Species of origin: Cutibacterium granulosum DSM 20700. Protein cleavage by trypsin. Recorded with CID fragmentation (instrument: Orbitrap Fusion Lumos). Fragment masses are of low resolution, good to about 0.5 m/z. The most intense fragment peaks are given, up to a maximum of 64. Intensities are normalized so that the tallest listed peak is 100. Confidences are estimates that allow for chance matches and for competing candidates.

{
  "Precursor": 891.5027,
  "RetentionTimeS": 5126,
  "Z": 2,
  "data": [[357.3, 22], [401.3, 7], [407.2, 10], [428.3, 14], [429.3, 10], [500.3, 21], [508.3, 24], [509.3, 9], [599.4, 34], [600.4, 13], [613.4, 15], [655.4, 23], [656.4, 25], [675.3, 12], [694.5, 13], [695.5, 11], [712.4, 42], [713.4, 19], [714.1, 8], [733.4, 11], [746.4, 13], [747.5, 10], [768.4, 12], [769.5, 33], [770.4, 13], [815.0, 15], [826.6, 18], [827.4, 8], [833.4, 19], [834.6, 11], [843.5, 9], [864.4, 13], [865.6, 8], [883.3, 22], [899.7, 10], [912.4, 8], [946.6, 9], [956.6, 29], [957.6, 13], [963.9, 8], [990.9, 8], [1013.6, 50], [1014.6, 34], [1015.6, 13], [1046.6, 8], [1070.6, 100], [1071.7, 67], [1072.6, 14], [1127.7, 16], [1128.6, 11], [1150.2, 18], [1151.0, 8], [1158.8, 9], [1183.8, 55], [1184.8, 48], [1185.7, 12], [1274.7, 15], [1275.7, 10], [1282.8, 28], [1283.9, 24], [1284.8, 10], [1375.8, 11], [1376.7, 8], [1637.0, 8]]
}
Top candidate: VADTLVIGGGMLFTFLK
Confidence: secure
Modifications: none | Theoretical neutral mass: 1780.9797 Da | Mass error: +6.2 ppm | Explained intensity: 64% | Backbone bonds with an ion: 10 of 16 | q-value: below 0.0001 | From protein: Phosphoglycerate kinase (pgk, U1F9C7) | Order taken from the database: V1-L5, F15-K17
Fragment ions:
1070.6 y10
1071.7 y10 13C
1183.8 y11
1013.6 y9
1184.8 y11 13C
712.4 b7
599.4 b6
769.5 b8
956.6 y8
1282.8 y12
508.3 y4
1283.9 y12 13C
655.4 y5
500.3 b5
713.4 b7 13C
826.6 b9
1127.7 b12
1274.7 b13
600.4 b6 13C
770.4 b8 13C
694.5 b7-H2O
957.6 y8 13C
768.4 y6
1128.6 b12 13C
1375.8 b14
899.7 y7
1275.7 b13 13C
407.2 y3
509.3 y4 13C
1376.7 b14 13C